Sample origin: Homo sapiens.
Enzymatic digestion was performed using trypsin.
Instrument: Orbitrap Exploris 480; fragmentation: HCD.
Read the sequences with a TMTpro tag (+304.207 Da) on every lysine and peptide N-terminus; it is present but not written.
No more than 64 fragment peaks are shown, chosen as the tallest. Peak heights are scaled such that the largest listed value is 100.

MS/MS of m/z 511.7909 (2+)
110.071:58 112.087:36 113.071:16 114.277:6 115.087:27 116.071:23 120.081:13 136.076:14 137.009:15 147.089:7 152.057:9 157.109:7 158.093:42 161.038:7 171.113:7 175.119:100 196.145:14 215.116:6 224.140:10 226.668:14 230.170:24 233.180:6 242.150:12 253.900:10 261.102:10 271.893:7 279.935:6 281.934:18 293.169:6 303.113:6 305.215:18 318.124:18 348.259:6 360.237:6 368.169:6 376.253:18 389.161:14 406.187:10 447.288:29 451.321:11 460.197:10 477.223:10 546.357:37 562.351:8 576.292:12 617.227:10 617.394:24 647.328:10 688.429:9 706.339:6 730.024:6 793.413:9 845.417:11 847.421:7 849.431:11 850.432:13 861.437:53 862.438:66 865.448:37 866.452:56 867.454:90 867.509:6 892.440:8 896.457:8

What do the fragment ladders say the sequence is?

In neutral form, the 2+ precursor at m/z 511.7909 has a mass of 1021.567 Da.

Beginning at water plus a proton (19.018), read the y ions from the C-terminus:
y1 175.119: +156.101 = R
y? 406.187: +231.068 = maybe C + Q; order not shown
y? 477.223: +71.036 = A
y? 576.292: +99.069 = V
y? 647.328: +71.036 = A
Going from the last y ion to the whole peptide (MH+): 375.25 = A with the terminal +304.21

In the b series, reading runs from the N-terminus and begins at a proton (1.007):
b1 376.253: +375.246 = A with the terminal +304.21
b2 447.288: +71.035 = A
b3 546.357: +99.069 = V
b4 617.394: +71.037 = A
b5 688.429: +71.035 = A
(MH+ - H2O) less the final b ion: 316.13 = a stretch of undetermined residues

Between the cleavages of b 688.429 and y 175.119, by the precursor mass: 160.03 = maybe C + G; order not shown

Sequence with mass gaps: AAVAA{160.03}R.

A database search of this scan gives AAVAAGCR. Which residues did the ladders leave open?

160.03 = GC (calculated 160.031)
Its calculated mass is 1021.566 Da, and the precursor gives 1021.567.

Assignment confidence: secure
Annotation: 112.09 -> imm R-17, 157.11 -> y(1)-18, 158.09 -> y(1)-17, 175.12 -> y(1), 242.15 -> internal-AVA, 261.10 -> y(2)-17, 303.11 -> internal-AAGC, 305.22 -> intact tag, 318.12 -> y(3)-17, 348.26 -> a(1), 376.25 -> b(1), 389.16 -> y(4)-17, 406.19 -> y(4), 447.29 -> b(2), 460.20 -> y(5)-17, 477.22 -> y(5), 546.36 -> b(3), 576.29 -> y(6), 617.39 -> b(4), 647.33 -> y(7), 688.43 -> b(5)